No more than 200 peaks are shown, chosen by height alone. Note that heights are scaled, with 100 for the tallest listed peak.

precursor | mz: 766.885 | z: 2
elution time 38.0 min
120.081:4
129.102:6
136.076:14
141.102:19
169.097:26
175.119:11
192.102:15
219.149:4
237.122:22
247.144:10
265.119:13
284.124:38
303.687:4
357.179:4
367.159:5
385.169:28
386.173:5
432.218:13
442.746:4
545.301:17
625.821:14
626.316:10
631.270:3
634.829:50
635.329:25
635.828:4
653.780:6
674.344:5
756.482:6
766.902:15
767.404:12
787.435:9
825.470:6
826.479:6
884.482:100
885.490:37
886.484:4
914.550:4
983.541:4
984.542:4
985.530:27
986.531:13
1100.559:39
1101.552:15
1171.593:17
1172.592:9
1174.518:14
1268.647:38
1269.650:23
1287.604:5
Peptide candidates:
#1 YTPADTPLEIGAQ[+0.9840]R 95%
Elemental formula: C67H105N17O24
Calculated mass: 1531.7518 Da
Matched intensity: 79%
Bonds covered: 10 of 13
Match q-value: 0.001
Neutral mass: 1531.755 Da
Explained peaks: Y immonium at 136.076, internal PA-CO at 141.102, internal PA at 169.097, y1 at 175.119, a2 at 237.122, b2 at 265.119, internal PAD at 284.124, internal TPAD at 385.169, internal TPAD M+1 at 386.173, y4 at 432.218, y8²⁺ at 442.746, y5 at 545.301, y12-H2O²⁺ at 625.821, b6-H2O at 631.270, y12²⁺ at 634.829, y12²⁺ M+1 at 635.329, y12²⁺ M+2 at 635.828, y6 at 674.344, y7 at 787.435, y8 at 884.482, y8 M+1 at 885.490, y9 at 985.530, y9 M+1 at 986.531, y10 at 1100.559, y11 at 1171.593, y11 M+1 at 1172.592, y12 at 1268.647, y12 M+1 at 1269.650

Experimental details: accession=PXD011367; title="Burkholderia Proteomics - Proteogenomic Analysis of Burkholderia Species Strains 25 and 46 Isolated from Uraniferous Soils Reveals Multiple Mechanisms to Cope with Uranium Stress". The sample was sourced from Burkholderia sp. H5.7(2011). Two Burkholderia strains isolated from uranium-contaminated soil were grown in microcosms with or without uranyl nitrate to study how they cope with uranium stress. Cell proteomes from treated and untreated cultures at day 1, the time of maximum uranium depletion, were compared by label-free shotgun proteomics alongside genome sequencing. Experimental condition: strain: SRS-46; genome: SAMN08567954; material: cells; treatment: untreated (no uranium); dose: 0 µM uranium; time: 1 day; medium: 4 M medium with 0.04% yeast extract. Protein cleavage by trypsin. MS used: Q Exactive.